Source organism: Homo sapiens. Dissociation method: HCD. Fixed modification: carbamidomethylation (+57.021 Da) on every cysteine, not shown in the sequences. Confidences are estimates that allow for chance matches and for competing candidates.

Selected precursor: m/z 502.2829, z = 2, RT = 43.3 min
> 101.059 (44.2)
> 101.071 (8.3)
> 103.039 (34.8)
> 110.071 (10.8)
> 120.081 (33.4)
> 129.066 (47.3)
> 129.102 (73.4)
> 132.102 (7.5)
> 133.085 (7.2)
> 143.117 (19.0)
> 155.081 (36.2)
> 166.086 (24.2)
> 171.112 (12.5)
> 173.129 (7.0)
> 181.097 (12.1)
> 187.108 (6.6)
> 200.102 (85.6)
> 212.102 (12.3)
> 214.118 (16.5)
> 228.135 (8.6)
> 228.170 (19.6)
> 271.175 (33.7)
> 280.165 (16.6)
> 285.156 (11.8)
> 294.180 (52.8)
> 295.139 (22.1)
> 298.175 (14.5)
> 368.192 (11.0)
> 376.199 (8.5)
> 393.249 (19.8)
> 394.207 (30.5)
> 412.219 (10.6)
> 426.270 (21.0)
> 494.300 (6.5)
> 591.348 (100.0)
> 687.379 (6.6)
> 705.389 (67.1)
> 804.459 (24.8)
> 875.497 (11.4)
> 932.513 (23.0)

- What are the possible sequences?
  {"AGAVNPTVKF": "99%"}

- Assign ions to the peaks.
  591.348: y5, 200.102: b3, 705.389: y6, 294.180: y2, 129.066: b2, 120.081: F immonium, 804.459: y7, 166.086: y1, 932.513: y9, 426.270: internal PTVK, 393.249: y3, 228.170: internal VK, 143.117: internal AV-CO, 280.165: internal PTV-H2O, 214.118: internal VN, 298.175: internal PTV, 171.112: internal AV, 212.102: internal NP, 285.156: internal AVN, 875.497: y8, 412.219: internal VNPT, 228.135: internal GAV, 101.071: a2, 687.379: y6-H2O, 494.300: y4

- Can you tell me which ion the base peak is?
  The peak at m/z 591.348 is y5: the last 5 residues (PTVKF), charge 1+.

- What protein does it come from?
  Dipeptidyl peptidase 4 (DPP4, P27487), residues 259 to 268.